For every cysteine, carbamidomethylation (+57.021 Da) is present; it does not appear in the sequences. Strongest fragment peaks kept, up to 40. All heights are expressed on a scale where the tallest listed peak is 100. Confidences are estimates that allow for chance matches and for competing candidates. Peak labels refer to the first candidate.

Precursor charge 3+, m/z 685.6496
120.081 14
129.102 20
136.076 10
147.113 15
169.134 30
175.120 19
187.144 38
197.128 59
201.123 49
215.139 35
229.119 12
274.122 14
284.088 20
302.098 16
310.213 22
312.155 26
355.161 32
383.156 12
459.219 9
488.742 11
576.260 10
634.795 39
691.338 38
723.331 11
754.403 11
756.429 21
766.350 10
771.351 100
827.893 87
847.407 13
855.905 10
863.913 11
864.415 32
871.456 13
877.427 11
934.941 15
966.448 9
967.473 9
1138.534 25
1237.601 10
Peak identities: 175.120: y1; 488.742: y7++; 634.795: y9++; 691.338: y10++; 771.351: y11++; 827.893: y12++; 877.427: y13++; 934.941: y14++; 302.098: b3; 284.088: b3-H2O; 383.156: b4-H2O; 136.076: Y immonium
Proposed sequence: EGDVLCIYEAEMQWRR, confident
Modified residues: only the fixed ones
Mass error: -3.9 ppm
Matched intensity: 40%
Observed mass: 2053.927 Da
Order not fixed by the main ion series: E1-G2, Y8-E9, A10-R15

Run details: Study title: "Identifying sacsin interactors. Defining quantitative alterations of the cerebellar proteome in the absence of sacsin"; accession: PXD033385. The study covers Homo sapiens and Mus musculus. The proteins had been digested by trypsin. Fragmented using HCD.